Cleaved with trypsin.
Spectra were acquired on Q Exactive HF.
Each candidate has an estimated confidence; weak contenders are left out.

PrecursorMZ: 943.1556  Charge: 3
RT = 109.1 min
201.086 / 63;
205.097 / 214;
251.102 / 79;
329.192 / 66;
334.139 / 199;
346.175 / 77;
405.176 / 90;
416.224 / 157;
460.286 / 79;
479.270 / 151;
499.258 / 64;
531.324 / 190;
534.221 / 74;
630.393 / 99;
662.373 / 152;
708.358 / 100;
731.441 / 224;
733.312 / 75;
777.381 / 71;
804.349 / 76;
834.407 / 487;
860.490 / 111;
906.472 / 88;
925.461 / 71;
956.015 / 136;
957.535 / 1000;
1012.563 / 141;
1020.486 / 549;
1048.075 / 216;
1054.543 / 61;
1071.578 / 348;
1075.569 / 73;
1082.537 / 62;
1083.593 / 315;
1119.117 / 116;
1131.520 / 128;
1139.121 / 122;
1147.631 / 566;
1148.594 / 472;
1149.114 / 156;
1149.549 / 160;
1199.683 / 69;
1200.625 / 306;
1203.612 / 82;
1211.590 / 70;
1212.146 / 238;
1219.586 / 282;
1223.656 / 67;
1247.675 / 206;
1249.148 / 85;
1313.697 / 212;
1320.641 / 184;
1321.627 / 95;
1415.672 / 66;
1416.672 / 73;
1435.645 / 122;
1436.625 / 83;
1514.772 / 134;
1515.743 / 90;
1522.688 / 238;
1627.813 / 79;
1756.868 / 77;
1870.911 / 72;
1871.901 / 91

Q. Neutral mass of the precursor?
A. M = (m/z − 1.00728) × 3 = 2826.445 Da.

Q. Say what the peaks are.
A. 460.286: y4, 531.324: y5, 630.393: y6, 731.441: y7, 860.490: y8, 957.535: y9, 479.270: y9^2+, 1071.578: y10, 1200.625: y11, 1313.697: y12, 906.472: y16^2+, 956.015: y17^2+, 1012.563: y18^2+, 1048.075: y19^2+, 1083.593: y20^2+, 1119.117: y21^2+, 1147.631: y22^2+, 1212.146: y23^2+, 1247.675: y24^2+, 205.097: b2, 334.139: b3, 405.176: b4, 534.221: b5, 733.312: b8, 804.349: b9, 1415.672: b14, 708.358: b14^2+, 1514.772: b15, 1756.868: b17, 1870.911: b18, 1054.543: y10-NH3, 1139.121: y22-NH3^2+, 201.086: internal EA, 499.258: internal VRNE, 1416.672: b14 isotope, 1871.901: b18 isotope

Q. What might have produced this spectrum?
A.
- GFEAEGAAAIVRNEVIENPETVATAIR, 99%

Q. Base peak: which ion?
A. The ion y9 gives the peak at m/z 957.535; it corresponds to the last 9 residues (PETVATAIR), charge 1+.